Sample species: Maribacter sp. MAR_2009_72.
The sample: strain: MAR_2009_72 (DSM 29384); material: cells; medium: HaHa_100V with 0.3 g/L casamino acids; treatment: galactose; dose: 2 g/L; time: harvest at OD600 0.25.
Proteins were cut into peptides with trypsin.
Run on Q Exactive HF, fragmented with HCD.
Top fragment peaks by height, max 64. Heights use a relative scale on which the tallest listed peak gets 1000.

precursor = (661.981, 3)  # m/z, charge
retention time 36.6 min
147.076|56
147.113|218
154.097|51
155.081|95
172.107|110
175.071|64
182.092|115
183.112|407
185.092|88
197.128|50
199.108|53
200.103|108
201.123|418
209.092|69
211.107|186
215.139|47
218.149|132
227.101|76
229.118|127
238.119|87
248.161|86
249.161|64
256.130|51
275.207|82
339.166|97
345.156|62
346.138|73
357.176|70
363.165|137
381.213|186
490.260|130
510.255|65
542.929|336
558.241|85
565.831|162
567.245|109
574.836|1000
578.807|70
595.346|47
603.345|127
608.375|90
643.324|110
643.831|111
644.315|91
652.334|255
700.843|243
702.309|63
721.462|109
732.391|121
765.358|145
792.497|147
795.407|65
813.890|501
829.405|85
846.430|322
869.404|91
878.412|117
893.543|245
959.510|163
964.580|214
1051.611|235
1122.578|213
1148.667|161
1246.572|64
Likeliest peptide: EVEPEDENRYQTIYAK, probability 0.99
Modified residues: none | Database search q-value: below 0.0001 | Order not shown by the fragments: E1-V2, N8-Q11, T12-I13
Matched peaks:
y1+: 147.113
a2+: 201.123
b2-H2O+: 211.107
y2+: 218.149
b2+: 229.118
y3+: 381.213
y13+++: 542.929
y9++: 578.807
y5+: 595.346
y10++: 643.324
y10++ M+1: 643.831
y11++: 700.843
y12++: 765.358
y13++: 813.890
y14-H2O++: 869.404
y14++: 878.412
Probably co-isolated: SSPSATALSFVKK (2+), giving b2+ 175.071, y2+ 275.207, y5+ 608.375, y6+ 721.462, y7+ 792.497, y8+ 893.543, y9+ 964.580, y10+ 1051.611, y11+ 1148.667